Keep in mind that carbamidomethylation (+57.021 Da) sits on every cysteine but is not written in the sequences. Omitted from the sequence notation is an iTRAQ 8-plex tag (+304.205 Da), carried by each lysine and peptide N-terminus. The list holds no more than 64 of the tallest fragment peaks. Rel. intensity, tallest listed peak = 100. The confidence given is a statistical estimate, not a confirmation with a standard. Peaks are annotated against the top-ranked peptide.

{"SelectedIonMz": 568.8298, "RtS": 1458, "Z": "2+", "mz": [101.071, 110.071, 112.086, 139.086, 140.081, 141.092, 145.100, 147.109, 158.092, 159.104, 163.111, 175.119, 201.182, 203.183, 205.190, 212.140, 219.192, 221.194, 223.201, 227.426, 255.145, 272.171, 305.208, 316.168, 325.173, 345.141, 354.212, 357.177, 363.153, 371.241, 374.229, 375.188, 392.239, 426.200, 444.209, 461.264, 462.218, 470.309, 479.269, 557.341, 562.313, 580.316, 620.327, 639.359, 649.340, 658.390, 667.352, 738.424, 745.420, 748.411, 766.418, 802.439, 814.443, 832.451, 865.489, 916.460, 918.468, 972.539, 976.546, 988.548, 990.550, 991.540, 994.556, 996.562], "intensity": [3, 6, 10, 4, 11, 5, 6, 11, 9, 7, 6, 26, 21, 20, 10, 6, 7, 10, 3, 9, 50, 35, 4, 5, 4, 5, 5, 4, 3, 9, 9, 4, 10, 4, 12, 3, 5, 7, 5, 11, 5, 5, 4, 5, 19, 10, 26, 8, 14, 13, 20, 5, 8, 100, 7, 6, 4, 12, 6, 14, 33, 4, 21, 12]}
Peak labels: 175.12 = y1 +R, 272.17 = y2 +P, 371.24 = y3 +V, 470.31 = y4 +V, 557.34 = y5 +S, 658.39 = y6 +T, 745.42 = y7 +S, 392.24 = b1 +S, 479.27 = b2 +S, 580.32 = b3 +T, 667.35 = b4 +S, 766.42 = b5 +V, 865.49 = b6 +V, 158.09 = y1-17, 255.15 = y2-17, 354.21 = y3-17, 461.26 = b2-18, 562.31 = b3-18, 649.34 = b4-18, 748.41 = b5-18, 639.36 = a4, 738.42 = a5, 375.19 = int. STSV, 112.09 = R-17 immonium
First choice: SSTSVVPR
Confidence: 99%
Mods: only the fixed ones; Monoisotopic mass: 1135.6504 Da; Backbone bonds with an ion: 7 of 7; Specificity: one end was not made by the enzyme; Order not shown by the fragments: none

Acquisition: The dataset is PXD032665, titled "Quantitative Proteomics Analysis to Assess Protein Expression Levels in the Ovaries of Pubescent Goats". The specimen is from Capra hircus. Experimental condition: strain: Anhui white goat; material: ovary; itraq mix: prepubertal and pubertal ovaries. The proteins had been digested by trypsin. The instrument in this experiment was Q Exactive HF.